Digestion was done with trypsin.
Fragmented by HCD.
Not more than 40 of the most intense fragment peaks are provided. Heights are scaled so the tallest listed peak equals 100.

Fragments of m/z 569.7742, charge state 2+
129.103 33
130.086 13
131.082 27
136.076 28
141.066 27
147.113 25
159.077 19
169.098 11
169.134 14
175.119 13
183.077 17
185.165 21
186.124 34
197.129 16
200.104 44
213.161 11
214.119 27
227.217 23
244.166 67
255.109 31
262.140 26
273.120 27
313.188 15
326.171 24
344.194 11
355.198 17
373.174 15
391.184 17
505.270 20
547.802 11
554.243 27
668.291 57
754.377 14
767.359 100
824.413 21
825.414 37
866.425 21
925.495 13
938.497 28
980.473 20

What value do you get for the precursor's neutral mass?
It is 1137.534 Da, since (m/z − 1.00728) × 2 gives that value.

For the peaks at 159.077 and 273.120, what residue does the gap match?
Measured gap 114.043 versus residue mass 114.043: a match to asparagine (N).

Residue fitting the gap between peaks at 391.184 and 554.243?
The gap comes to 163.059. The residue that fits is tyrosine (Y), residue mass 163.063.

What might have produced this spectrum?
GTNVVNYEDK (confident, 99%)

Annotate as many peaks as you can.
y_1 (147.113) | y_2 (262.140) | y_3 (391.184) | y_4 (554.243) | y_5 (668.291) | y_6 (767.359) | y_7 (866.425) | y_8 (980.473) | b_2 (159.077) | b_3 (273.120) | y_1-H2O (129.103) | y_1-NH3 (130.086) | y_3-H2O (373.174) | b_2-H2O (141.066) | b_3-H2O (255.109) | a_2 (131.082) | int(NV-CO) (186.124) | int(NV) (214.119) | int(NVV) (313.188) | Imm-Y (136.076)

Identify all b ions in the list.
b2 and b3.

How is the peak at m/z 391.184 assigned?
Peak at m/z 391.184, assigned y_3: the last 3 residues (EDK), charge 1+.